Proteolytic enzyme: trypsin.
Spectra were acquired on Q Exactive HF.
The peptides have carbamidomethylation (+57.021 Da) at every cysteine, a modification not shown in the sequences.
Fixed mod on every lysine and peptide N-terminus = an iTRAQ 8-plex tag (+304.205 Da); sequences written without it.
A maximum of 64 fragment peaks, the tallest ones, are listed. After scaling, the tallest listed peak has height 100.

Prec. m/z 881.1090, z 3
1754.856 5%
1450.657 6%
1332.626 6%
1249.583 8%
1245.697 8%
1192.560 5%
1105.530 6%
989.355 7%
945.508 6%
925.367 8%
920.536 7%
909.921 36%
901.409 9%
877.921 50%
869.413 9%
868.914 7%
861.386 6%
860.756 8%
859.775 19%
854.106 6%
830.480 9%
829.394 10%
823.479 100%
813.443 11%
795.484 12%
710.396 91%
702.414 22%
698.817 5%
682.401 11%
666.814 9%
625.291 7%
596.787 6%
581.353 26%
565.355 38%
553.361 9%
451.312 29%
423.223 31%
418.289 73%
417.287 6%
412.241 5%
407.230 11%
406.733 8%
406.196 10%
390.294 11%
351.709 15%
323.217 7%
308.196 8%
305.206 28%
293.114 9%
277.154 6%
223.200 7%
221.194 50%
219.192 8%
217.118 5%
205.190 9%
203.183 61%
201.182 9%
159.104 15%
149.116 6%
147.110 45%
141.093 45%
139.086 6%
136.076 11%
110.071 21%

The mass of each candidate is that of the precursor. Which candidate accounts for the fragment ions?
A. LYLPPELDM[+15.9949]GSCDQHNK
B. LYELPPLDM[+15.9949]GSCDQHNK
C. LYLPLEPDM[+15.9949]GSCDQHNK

B

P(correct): 98%
What each peak is:
110.071 imm. H
136.076 imm. Y
308.196 LPP internal
351.709 y3^2
390.294 a1
406.196 YEL internal
407.230 y4-NH3^2
418.289 b1
423.223 PPLD internal
451.312 y1
553.361 a2
565.355 y2
581.353 b2
596.787 y7^2
625.291 y8^2
666.814 y9-CH4SO^2
682.401 a3
698.817 y9^2
702.414 y3
710.396 b3
795.484 a4
813.443 y4-NH3
823.479 b4
829.394 y12-CH4SO^2
830.480 y4
859.775 precursor-CH4SO^3
861.386 y12^2
877.921 y13-CH4SO^2
901.409 y13-NH3^2
909.921 y13^2
920.536 b5
945.508 y5
1105.530 y6
1192.560 y7
1245.697 b8
1249.583 y8